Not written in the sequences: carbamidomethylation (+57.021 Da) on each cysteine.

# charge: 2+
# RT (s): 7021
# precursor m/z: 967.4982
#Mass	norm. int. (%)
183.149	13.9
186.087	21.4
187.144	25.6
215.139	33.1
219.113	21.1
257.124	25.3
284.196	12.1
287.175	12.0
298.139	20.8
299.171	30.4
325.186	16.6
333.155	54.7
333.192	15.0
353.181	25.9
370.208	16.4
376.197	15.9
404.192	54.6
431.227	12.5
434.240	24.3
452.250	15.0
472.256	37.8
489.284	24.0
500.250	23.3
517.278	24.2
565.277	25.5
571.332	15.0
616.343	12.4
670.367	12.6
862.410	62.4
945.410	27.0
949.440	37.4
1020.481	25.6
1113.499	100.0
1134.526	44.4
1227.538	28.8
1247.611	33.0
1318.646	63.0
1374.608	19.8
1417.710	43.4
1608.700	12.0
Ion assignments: 333.192 y2 +WK | 434.240 y3 +T | 565.277 y4 +M | 862.410 y7 +PAE | 949.440 y8 +S | 1020.481 y9 +A | 1134.526 y10 +N | 1247.611 y11 +L | 1318.646 y12 +A | 1417.710 y13 +V | 219.113 b2 +FA | 333.155 b3 +N | 404.192 b4 +A | 517.278 b5 +L | 616.343 b6 +V | 500.250 b5-NH3 | 376.197 a4 | 489.284 a5 | 186.087 int(AN) | 257.124 int(ANA) | 284.196 int(ALV) | 298.139 int(PAE) | 299.171 int(NAL) | 370.208 int(ANAL)
Match: FANALVALNASPAEMTWK (prob. 99%)
Elemental formula: C88H136N22O25S; Calculated mass: 1932.9768 Da; Cleavages seen: 13 of 17; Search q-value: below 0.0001; From protein: L-threonine aldolase, low-specificity, putative (SPO3156, Q5LNP7); Organism: Ruegeria pomeroyi; Order not fixed by the main ion series: F1-A2, P12-E14, W17-K18

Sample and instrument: Species listed for the study: Alteromonas macleodii and Ruegeria pomeroyi DSS-3. Recorded for this sample: strain: DSS-3; material: cells; medium: acetate. The sample was digested using trypsin. Instrument: Orbitrap Fusion.